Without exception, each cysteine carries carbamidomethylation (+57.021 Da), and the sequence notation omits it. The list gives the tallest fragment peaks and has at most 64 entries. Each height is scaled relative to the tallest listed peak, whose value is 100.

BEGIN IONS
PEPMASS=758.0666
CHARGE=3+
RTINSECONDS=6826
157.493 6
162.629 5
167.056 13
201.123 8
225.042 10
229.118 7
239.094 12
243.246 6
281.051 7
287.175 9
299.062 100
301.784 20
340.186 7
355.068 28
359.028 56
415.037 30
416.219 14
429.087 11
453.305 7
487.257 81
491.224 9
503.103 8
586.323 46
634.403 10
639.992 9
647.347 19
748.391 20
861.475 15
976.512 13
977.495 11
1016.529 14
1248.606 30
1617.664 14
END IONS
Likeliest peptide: (+26.02)-IFEAVPELVGGSADLTGSNLTR 0.40 or something unlisted 0.60
Observed mass: 2271.178 Da
Peak identities:
* 647.35 = y6
* 748.39 = y7
* 861.48 = y8
* 976.51 = y9
* 1248.61 = y13
* 287.18 = b2
* 416.22 = b3
* 487.26 = b4
* 586.32 = b5
* 340.19 = internal-PEL

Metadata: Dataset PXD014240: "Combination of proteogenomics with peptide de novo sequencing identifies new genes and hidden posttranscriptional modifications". Sampled organism(s): Sordaria macrospora. Sample details: strain: R19027 (wild type); genotype: wild type; genome: PRJNA391581; material: mycelium; time: 7 days; medium: BMM liquid medium; method: trypsin digestion, pH 8. Protease: trypsin.